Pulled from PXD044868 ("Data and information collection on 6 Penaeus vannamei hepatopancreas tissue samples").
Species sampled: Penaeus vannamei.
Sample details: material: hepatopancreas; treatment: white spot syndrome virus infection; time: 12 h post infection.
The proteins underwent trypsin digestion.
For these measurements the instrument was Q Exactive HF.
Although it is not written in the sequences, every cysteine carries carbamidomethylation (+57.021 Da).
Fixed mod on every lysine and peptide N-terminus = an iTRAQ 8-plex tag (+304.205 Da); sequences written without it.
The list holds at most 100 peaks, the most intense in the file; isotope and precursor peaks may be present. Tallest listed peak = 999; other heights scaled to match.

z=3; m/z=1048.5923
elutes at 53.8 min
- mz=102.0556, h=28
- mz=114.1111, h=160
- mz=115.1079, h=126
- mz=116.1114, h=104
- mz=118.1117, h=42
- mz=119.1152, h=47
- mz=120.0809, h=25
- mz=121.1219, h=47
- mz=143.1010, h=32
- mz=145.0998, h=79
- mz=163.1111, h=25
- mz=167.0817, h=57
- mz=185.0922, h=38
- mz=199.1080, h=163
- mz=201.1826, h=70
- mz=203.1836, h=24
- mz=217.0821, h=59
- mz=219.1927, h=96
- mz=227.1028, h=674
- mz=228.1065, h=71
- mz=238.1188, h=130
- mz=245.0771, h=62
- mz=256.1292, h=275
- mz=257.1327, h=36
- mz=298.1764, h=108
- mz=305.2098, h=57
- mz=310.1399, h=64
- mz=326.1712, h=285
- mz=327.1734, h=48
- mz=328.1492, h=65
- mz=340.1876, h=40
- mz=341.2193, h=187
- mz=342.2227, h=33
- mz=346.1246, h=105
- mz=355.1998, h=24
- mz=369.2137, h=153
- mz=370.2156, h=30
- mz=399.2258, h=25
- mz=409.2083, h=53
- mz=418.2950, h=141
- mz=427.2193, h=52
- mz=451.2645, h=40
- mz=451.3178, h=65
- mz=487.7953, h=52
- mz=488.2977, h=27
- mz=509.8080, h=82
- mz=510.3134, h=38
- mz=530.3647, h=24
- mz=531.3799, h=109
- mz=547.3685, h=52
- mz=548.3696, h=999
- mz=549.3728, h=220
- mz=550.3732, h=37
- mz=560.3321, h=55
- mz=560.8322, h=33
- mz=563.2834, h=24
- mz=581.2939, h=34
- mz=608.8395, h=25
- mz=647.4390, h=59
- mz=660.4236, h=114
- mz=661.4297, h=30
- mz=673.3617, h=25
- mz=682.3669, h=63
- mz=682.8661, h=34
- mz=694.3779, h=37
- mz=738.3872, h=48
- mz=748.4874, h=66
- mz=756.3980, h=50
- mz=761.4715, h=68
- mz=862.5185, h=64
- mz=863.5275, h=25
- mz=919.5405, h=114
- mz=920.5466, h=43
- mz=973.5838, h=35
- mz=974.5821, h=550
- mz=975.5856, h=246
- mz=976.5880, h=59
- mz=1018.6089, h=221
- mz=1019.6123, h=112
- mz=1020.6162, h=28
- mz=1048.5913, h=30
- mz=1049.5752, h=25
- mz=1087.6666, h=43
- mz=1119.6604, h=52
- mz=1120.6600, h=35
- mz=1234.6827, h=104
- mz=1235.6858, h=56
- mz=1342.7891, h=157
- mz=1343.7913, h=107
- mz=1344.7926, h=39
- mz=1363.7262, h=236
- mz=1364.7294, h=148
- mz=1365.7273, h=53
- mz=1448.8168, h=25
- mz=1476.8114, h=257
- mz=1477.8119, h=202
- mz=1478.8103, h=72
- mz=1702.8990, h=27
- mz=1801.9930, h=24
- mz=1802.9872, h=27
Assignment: LLETTGVTDELPEVPSAIPETVPK
Chance of being right: 99%
Calculated monoisotopic mass: 3142.7474 Da; Bonds covered: 19 of 23; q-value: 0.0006; From protein: Charged multivesicular body protein 4b (C7M84_000947, A0A3R7PXM5); Location: 176-199; Measured neutral mass: 3142.755 Da; Stretches of unproven order: P12-E13, P15-A17, P19-E20
Fragment matches:
102.0556: imm(E)
114.1111: reporter ion
115.1079: reporter ion
116.1114: reporter ion
118.1117: reporter ion
119.1152: reporter ion
121.1219: reporter ion
167.0817: internal PS-18
185.0922: internal PS
199.1080: internal PE-28
217.0821: internal TD
227.1028: internal PE
228.1065: internal PE isotope
238.1188: internal PSA-18
245.0771: internal DE
256.1292: internal PSA
257.1327: internal PSA isotope
298.1764: internal TVP
310.1399: internal PET-18
326.1712: internal PEV
327.1734: internal PEV isotope
328.1492: internal PET
340.1876: internal ELP
346.1246: internal TDE
355.1998: internal VPSA
369.2137: internal PSAI
370.2156: internal PSAI isotope
418.2950: b1
427.2193: internal PETV
451.3178: y1
487.7953: y6^2
488.2977: y6^2 isotope
531.3799: b2
548.3696: y2
549.3728: y2 isotope
550.3732: y2 2nd isotope
581.2939: internal PEVPSA
647.4390: y3
660.4236: b3
661.4297: b3 isotope
748.4874: y4
761.4715: b4
862.5185: b5
863.5275: b5 isotope
919.5405: b6
920.5466: b6 isotope
974.5821: y6
975.5856: y6 isotope
976.5880: y6 2nd isotope
1018.6089: b7
1019.6123: b7 isotope
1020.6162: b7 2nd isotope
1048.5913: precursor^3
1087.6666: y7
1119.6604: b8
1120.6600: b8 isotope
1234.6827: b9
1235.6858: b9 isotope
1342.7891: y10
1343.7913: y10 isotope
1344.7926: y10 2nd isotope
1363.7262: b10
1364.7294: b10 isotope
1365.7273: b10 2nd isotope
1448.8168: a11
1476.8114: b11
1477.8119: b11 isotope
1478.8103: b11 2nd isotope
1702.8990: b13